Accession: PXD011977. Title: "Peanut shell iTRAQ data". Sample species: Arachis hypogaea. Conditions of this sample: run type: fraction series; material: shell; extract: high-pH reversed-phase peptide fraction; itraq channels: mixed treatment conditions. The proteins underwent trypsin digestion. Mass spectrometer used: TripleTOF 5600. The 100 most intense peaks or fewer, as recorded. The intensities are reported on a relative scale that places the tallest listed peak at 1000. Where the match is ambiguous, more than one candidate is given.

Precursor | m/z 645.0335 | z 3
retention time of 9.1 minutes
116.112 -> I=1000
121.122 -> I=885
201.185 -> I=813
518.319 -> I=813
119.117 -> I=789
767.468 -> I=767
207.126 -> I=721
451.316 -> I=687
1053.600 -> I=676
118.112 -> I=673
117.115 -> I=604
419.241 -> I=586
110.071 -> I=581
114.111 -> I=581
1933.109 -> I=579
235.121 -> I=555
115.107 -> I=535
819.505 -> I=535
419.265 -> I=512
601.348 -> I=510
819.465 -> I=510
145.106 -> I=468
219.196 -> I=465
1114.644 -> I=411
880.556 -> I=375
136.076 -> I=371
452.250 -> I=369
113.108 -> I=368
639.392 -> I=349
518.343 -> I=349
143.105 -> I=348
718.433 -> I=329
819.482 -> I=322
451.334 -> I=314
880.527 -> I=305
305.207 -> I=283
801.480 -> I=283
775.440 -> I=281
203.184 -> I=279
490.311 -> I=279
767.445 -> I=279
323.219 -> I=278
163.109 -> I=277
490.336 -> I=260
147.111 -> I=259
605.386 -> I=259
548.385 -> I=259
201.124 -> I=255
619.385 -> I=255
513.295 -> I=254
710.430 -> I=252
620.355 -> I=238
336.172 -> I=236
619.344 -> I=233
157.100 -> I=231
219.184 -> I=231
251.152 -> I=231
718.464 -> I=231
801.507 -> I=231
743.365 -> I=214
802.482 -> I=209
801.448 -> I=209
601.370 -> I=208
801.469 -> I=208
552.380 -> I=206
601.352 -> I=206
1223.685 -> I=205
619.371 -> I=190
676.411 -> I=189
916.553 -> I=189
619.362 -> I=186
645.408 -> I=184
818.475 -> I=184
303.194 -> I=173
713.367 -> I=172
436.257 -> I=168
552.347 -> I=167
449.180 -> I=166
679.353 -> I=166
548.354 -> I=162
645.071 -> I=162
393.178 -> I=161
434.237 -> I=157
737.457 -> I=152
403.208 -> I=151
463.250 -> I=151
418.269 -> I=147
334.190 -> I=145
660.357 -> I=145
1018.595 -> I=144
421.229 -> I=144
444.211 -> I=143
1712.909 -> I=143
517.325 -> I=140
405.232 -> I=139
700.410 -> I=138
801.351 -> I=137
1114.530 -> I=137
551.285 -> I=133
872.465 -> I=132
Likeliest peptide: [+304.2054]-NVTVTPHLGASTK[+304.2054] (confident, 99%)
Calculated monoisotopic mass: 1932.1254 Da | Share of listed intensity explained: 38% | Neutral mass: 1932.079 Da | Order not fixed by the main ion series: N1-V2, P6-H7, S11-T12
Interpreted peaks:
- imm. H, 110.07
- reporter ion, 113.11
- reporter ion, 114.11
- reporter ion, 115.11
- reporter ion, 116.11
- reporter ion, 117.12
- reporter ion, 118.11
- reporter ion, 119.12
- reporter ion, 121.12
- y1, 451.32
- b2, 518.32
- b3-H2O, 601.35
- b3, 619.37
- y3, 639.39
- y4, 710.43
- b4, 718.43
- y5, 767.45
- b5-H2O, 801.48
- b5-H2O isotope, 802.48
- b5, 819.48
- y6, 880.53
- b7, 1053.60
- y8, 1114.64
- b9, 1223.69
- prec, 1933.11